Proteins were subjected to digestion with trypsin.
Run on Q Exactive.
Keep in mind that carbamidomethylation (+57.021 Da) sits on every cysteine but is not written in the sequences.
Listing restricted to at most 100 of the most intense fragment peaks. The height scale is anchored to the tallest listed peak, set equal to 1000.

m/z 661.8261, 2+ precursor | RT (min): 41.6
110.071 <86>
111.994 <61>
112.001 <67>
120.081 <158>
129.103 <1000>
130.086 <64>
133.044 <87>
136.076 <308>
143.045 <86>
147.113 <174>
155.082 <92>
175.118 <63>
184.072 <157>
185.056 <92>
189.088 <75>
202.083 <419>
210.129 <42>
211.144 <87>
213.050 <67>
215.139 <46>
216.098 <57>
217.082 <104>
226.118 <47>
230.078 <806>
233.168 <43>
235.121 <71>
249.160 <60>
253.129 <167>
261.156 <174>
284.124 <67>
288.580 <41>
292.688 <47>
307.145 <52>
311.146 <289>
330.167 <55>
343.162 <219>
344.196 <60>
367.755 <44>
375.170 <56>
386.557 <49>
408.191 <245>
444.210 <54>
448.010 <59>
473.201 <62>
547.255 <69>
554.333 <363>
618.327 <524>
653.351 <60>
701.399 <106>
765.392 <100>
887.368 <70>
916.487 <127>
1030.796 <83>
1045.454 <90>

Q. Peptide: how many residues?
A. A total of 11 residues.

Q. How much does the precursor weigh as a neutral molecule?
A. The value is 1321.638 Da, the product of (m/z − 1.00728) and 2.

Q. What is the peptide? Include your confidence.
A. NDITNFPLM(ox)NK
Match confidence: near certain

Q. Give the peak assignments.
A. immonium F 120.081, y1-H2O+ 129.103, y1-NH3+ 130.086, y1+ 147.113, a2+ 202.083, b2-NH3+ 213.050, b2+ 230.078, y2+ 261.156, internal DIT 330.167, b3+ 343.162, internal LM(ox)N 375.170, y3+ 408.191, b4+ 444.210, y5-CH4SO+ 554.333, y5+ 618.327, y6-CH4SO+ 701.399, y6+ 765.392, y8-CH4SO+ 916.487, b9-NH3+ 1045.454

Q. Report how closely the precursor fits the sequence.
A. m/z calculated: 661.8241. Resulting error: +3.0 ppm.